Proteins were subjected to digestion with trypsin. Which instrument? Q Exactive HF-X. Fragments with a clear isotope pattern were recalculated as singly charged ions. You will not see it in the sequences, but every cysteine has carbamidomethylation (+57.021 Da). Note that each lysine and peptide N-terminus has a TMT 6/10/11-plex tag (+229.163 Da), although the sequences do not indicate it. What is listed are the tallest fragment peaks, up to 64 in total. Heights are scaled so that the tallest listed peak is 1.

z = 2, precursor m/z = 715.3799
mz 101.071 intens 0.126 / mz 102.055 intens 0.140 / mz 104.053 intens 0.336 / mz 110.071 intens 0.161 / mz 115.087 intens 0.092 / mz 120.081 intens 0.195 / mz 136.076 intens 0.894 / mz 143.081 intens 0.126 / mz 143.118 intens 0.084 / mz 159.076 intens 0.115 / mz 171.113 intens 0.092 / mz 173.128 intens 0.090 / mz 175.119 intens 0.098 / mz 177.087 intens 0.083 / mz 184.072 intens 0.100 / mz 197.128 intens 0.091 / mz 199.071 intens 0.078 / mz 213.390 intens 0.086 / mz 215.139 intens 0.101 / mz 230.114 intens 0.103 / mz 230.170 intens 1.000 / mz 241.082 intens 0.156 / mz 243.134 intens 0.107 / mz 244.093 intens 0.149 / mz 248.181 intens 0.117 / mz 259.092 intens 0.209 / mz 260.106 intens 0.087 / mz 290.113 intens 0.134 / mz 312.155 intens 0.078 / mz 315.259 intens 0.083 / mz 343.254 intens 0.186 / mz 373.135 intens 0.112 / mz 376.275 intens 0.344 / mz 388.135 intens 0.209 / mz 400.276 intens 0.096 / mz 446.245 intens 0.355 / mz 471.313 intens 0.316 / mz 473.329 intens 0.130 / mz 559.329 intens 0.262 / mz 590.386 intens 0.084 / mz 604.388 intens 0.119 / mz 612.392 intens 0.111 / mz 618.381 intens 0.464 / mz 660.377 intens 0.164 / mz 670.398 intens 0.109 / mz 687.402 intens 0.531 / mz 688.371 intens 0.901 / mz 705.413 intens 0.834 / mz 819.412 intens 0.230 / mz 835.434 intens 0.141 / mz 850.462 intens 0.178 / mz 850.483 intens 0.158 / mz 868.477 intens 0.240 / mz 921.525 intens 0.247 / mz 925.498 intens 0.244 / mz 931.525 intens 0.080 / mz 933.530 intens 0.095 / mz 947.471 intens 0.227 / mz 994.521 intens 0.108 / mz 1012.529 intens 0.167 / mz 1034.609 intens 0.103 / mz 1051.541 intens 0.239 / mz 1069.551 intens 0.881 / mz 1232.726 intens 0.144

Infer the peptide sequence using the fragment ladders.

The precursor's neutral mass is 1428.745 Da, given m/z 715.3799 and charge 2+.

b ladder, starting at 1.007 for a proton, read from the N-terminus:
b1 343.254: +342.247 = L/I with the terminal +229.16
b2 400.276: +57.022 = G
b3 471.313: +71.037 = A
b4 618.381: +147.068 = F
b5 705.413: +87.032 = S
b6 868.477: +163.064 = Y
b7 925.498: +57.021 = G
b8 1012.529: +87.031 = S
b9 1069.551: +57.022 = G
From the end of the b ladder to the whole peptide (MH+, less water): 342.19 = possibly R + W

The steps fix LGAFSYGSG{342.19}, where a mass stands for residues that they leave open. I and L are not distinguished.

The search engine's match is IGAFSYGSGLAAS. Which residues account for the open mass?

- LAAS: calculated 342.190, observed 342.19
The peptide's calculated mass is 1428.745 Da.

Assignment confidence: 99%
Assignments: 115.087 is int. AA-CO; 120.081 is imm. F; 136.076 is imm. Y; 143.081 is int. AA; 143.118 is int. GL-CO; 159.076 is y2-H2O; 171.113 is int. GL; 177.087 is y2; 230.114 is y3-H2O; 230.170 is tag ion; 315.259 is a1; 343.254 is b1; 400.276 is b2; 471.313 is b3; 590.386 is a4; 618.381 is b4; 687.402 is b5-H2O; 705.413 is b5; 850.462 is b6-H2O; 868.477 is b6; 925.498 is b7; 994.521 is b8-H2O; 1012.529 is b8; 1051.541 is b9-H2O; 1069.551 is b9